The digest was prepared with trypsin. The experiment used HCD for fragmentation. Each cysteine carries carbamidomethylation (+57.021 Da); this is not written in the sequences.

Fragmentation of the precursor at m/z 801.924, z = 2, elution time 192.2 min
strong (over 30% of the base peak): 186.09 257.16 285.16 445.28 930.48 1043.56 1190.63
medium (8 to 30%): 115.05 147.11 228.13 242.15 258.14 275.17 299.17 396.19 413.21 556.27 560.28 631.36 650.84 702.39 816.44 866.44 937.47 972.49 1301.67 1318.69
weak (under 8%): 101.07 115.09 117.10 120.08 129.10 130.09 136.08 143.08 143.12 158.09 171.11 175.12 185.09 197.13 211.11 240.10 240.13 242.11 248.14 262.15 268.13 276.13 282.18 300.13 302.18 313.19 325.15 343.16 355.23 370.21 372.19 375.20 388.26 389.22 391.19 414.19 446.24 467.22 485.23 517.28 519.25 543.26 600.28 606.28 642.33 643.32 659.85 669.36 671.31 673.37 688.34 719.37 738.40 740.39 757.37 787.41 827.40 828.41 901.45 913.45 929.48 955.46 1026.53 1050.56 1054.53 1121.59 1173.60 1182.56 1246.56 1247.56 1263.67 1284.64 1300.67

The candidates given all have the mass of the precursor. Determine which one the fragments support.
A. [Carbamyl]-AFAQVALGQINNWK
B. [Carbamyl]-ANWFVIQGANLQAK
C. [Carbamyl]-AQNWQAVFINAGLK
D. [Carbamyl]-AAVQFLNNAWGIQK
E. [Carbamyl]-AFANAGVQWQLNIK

The answer is [Carbamyl]-AAVQFLNNAWGIQK, option D. Ion matches (b and y): 5 for A, 2 for B, 3 for C, 21 for D and 2 for E.

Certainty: 0.99
Fragment ions:
101.07 → imm(Q)
115.05 → b1+
120.08 → imm(F)
129.10 → y1-H2O+
130.09 → y1-NH3+
143.12 → int AV-CO
147.11 → y1+
158.09 → a2+
171.11 → int AV
186.09 → b2+
228.13 → int VQ
242.15 → int IQ
248.14 → int QF-CO
257.16 → a3+
258.14 → y2-NH3+
275.17 → y2+
276.13 → int QF
285.16 → b3+
299.17 → int AVQ
300.13 → int NNA
375.20 → int VQF
388.26 → y3+
389.22 → int QFL
396.19 → b4-NH3+
413.21 → b4+
445.28 → y4+
446.24 → int AVQF
543.26 → b5-NH3+
560.28 → b5+
631.36 → y5+
659.85 → y11++
673.37 → b6+
702.39 → y6+
787.41 → b7+
816.44 → y7+
901.45 → b8+
913.45 → y8-NH3+
930.48 → y8+
955.46 → b9-NH3+
972.49 → b9+
1026.53 → y9-NH3+
1043.56 → y9+
1173.60 → y10-NH3+
1190.63 → y10+
1301.67 → y11-NH3+
1318.69 → y11+